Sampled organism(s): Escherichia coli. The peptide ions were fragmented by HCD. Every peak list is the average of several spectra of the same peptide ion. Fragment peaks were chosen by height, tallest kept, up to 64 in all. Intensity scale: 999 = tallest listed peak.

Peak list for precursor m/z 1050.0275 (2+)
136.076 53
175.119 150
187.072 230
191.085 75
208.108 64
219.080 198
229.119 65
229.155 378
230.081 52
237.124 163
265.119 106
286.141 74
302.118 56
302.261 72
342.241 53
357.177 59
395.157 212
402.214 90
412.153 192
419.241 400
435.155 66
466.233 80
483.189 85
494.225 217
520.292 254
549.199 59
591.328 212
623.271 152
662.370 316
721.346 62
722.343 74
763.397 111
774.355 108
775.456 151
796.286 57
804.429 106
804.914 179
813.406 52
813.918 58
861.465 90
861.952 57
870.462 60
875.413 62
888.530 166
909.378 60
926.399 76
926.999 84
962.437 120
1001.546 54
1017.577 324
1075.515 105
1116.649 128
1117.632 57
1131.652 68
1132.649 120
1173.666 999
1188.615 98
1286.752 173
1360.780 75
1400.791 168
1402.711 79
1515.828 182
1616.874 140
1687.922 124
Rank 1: TYM(+15.99)ATDNIGVELLAATPFR
Estimated confidence: 99%
Alternatives: nothing close
PTMs: oxidation on M3 | Theoretical neutral mass: 2098.0405 Da | Bond coverage: 16 of 18 | Source protein: Outer membrane protein W (ompW, P0A915) | Position in protein: 65-83 | Taxon: Escherichia coli | Residues the ladder does not order: T1-Y2, P17-F18
Ion assignments: Y immonium at 136.076, y1 at 175.119, internal M(+15.99)A-CO at 191.085, internal M(+15.99)A at 219.080, internal VE at 229.119, internal DN at 230.081, a2 at 237.124, b2 at 265.119, internal GVE at 286.141, y3-NH3 at 402.214, b3 at 412.153, y3 at 419.241, internal M(+15.99)ATD at 435.155, b4 at 483.189, y4 at 520.292, y5 at 591.328, y6 at 662.370, y7 at 775.456, b7-NH3 at 796.286, y8 at 888.530, b8-NH3 at 909.378, b8 at 926.399, y9 at 1017.577, y10 at 1116.649, y11 at 1173.666, y12 at 1286.752, y13 at 1400.791, y14 at 1515.828, y15 at 1616.874, y16 at 1687.922